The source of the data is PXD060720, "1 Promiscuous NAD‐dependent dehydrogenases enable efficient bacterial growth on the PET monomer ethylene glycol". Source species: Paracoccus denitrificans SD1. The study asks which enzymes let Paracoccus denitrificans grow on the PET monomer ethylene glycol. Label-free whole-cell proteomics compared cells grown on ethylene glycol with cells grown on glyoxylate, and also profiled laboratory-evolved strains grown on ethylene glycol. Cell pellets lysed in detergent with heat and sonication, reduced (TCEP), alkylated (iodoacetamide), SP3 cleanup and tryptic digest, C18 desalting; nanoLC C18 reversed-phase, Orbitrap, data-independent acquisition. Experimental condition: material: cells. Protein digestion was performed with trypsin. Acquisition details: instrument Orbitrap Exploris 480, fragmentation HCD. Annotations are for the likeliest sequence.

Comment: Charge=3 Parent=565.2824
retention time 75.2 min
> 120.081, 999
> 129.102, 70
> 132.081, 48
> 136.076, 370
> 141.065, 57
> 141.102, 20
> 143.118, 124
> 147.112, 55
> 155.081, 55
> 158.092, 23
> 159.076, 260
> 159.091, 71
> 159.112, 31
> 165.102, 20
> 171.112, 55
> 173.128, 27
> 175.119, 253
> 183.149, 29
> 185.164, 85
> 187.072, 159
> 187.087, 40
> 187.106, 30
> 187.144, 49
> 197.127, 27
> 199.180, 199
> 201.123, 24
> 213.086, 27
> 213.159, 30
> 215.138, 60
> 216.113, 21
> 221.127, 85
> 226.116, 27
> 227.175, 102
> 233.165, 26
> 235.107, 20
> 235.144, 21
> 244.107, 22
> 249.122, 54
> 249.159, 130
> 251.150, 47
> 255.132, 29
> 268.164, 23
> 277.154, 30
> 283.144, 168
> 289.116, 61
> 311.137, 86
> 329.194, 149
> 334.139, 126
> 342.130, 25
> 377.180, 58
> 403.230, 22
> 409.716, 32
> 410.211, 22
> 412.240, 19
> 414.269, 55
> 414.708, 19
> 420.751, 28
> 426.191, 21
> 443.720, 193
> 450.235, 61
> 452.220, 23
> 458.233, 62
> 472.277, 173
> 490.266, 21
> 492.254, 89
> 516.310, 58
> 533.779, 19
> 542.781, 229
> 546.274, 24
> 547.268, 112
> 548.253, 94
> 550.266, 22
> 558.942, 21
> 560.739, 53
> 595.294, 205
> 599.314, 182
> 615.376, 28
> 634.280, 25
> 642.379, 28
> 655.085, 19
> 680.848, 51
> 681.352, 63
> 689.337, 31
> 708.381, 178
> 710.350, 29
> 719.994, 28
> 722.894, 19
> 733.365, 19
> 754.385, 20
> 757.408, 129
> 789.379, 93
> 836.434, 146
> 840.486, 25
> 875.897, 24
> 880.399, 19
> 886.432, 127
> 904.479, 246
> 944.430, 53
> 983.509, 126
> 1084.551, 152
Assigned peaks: imm(F) = 120.081, imm(Y) = 136.076, GP internal = 155.081, y1-NH3 = 158.092, a2 = 159.076, y3++ = 165.102, y1 = 175.119, b2 = 187.072, IT-CO internal = 187.144, IT-H2O internal = 197.127, IT internal = 215.138, TF-CO internal = 221.127, TF internal = 249.122, YI-CO internal = 249.159, IH internal = 251.150, YI internal = 277.154, FY-CO internal = 283.144, FY internal = 311.137, y3 = 329.194, b3 = 334.139, TFQ internal = 377.180, y7-H2O++ = 409.716, y7-NH3++ = 410.211, y4 = 458.233, ITFQ internal = 490.266, y8++ = 492.254, y9-H2O++ = 533.779, y9++ = 542.781, y5 = 595.294, y10++ = 599.314, y11++ = 680.848, y11++ M+1 = 681.352, y6 = 708.381, y12++ = 754.385, y7 = 836.434, y8 = 983.509, y9 = 1084.551
Candidates, best first:
  DAFYITFQIHEGPR (99%)
PTMs: none
Calculated monoisotopic mass: 1692.8260 Da
Precursor mass error: -0.4 ppm
Share of listed intensity explained: 59%
Cleavages seen: 11 of 13
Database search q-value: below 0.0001
Source protein: Outer membrane protein assembly factor BamA (bamA, A1B971)
Residues: 258-271